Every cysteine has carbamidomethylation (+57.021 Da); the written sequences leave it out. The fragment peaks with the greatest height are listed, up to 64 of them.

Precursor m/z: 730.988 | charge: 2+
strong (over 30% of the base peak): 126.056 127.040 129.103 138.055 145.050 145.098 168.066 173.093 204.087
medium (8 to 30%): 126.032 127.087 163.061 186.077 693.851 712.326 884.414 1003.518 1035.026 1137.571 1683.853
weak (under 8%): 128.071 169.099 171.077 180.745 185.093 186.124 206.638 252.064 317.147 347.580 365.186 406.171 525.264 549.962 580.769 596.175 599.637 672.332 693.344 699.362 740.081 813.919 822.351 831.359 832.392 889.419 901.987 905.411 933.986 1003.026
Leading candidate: unknown

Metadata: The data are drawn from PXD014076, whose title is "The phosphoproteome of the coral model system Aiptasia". Derived from Exaiptasia diaphana. enzyme=trypsin. Fragments with a clear isotope pattern were recalculated as singly charged ions.